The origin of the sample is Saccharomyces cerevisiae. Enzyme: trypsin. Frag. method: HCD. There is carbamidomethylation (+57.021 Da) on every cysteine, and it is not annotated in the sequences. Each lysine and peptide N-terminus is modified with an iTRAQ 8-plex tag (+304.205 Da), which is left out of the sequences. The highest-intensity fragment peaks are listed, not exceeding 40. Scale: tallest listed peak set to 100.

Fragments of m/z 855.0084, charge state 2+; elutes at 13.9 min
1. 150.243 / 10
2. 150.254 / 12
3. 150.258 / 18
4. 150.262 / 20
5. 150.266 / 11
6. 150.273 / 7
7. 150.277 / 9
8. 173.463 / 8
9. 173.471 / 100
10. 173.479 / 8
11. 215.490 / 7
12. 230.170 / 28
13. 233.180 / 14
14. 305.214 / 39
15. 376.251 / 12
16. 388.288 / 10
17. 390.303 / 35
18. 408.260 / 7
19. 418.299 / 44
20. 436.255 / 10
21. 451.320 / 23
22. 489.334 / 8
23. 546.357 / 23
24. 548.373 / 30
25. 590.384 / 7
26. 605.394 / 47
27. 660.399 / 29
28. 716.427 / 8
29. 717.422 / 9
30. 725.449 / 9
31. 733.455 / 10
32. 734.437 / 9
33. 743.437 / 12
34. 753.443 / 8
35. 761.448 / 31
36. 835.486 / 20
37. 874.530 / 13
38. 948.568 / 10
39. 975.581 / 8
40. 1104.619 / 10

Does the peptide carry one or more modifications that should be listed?
No modifications to list.

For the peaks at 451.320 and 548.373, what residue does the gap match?
The residue matching the gap of 97.053 is proline (P), residue mass 97.053.

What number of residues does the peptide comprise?
A total of 10 residues.

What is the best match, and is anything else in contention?
LQNTITEGPK
Conf.: near certain, 99%

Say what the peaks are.
451.320 (y1) | 548.373 (y2) | 605.394 (y3) | 734.437 (y4) | 835.486 (y5) | 948.568 (y6) | 418.299 (b1) | 546.357 (b2) | 660.399 (b3) | 761.448 (b4) | 874.530 (b5) | 975.581 (b6) | 1104.619 (b7) | 716.427 (y4-H2O) | 743.437 (b4-H2O) | 390.303 (a1) | 733.455 (a4) | 305.214 (intact tag)